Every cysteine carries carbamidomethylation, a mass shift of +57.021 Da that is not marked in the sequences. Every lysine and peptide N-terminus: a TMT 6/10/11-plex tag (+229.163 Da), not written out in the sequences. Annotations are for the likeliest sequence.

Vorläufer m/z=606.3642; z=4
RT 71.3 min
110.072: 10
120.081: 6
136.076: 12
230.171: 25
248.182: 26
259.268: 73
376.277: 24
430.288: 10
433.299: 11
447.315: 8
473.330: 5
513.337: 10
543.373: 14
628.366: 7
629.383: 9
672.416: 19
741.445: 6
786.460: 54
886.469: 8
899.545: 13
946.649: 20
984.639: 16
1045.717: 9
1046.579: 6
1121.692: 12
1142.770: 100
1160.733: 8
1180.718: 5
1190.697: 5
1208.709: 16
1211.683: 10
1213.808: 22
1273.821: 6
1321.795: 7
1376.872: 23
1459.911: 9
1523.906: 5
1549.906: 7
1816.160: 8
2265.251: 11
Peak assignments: 376.277 y1 | 946.649 y4 | 1045.717 y5 | 1142.770 y6 | 1213.808 y7 | 1376.872 y8 | 1523.906 y9 | 430.288 b2 | 543.373 b3 | 672.416 b4 | 786.460 b5 | 899.545 b6 | 1046.579 b7 | 1459.911 y9-64 | 136.076 imm(Y) | 230.171 tag ion
Proposed peptide: TVLENIM(+15.99)YAPVNVKK 99%
Modifications: oxidation on M7; Molecular formula: C102[13C]12H191N22[15N]3O29S; Calculated mass: 2421.4274 Da; Mass error: +0.1 ppm; Share of listed intensity explained: 56%; Species: Bacillus subtilis

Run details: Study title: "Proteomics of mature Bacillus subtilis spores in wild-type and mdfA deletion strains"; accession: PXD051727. Sample source (organism): Bacillus subtilis PY79. Proteins were subjected to digestion with trypsin. The spectra were recorded on Orbitrap Fusion.